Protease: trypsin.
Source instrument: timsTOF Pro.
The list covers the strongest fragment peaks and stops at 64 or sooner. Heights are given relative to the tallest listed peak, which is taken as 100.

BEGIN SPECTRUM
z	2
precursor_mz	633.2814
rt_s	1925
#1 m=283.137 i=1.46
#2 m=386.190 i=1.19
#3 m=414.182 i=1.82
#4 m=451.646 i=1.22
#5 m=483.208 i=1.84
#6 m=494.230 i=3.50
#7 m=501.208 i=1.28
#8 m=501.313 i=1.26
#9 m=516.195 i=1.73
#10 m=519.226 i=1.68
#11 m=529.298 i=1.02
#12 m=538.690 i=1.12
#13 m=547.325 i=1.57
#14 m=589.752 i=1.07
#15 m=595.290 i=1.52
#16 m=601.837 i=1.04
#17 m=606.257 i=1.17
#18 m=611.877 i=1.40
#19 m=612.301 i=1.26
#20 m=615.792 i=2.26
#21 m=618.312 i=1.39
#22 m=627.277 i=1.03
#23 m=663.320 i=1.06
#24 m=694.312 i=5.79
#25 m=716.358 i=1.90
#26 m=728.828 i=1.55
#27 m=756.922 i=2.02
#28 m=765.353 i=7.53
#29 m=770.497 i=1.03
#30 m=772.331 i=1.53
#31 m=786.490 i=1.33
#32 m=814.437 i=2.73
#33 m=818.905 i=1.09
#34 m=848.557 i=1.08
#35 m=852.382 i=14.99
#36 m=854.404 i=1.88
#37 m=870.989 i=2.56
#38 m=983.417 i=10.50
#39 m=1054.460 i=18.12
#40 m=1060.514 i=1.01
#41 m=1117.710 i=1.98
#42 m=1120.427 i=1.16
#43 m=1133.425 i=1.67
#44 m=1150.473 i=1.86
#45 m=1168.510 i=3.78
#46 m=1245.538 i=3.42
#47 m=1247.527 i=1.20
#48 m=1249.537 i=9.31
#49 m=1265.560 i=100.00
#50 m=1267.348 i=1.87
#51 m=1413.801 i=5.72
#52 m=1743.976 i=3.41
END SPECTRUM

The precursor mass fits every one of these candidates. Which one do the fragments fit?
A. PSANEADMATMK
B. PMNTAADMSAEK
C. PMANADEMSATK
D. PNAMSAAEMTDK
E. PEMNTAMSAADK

Option D. Matched fragment ions of the b and y series: 1 for A, 2 for B, 4 for C, 11 for D and 1 for E.

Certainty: 99%
Explained peaks: [(283.137, "b3+"), (386.190, "a4+"), (414.182, "b4+"), (483.208, "b5-H2O+"), (494.230, "y4+"), (501.208, "b5+"), (519.226, "y10-NH3++"), (694.312, "y6+"), (765.353, "y7+"), (772.331, "b8+"), (852.382, "y8+"), (983.417, "y9+"), (1054.460, "y10+"), (1168.510, "y11+"), (1265.560, "p+")]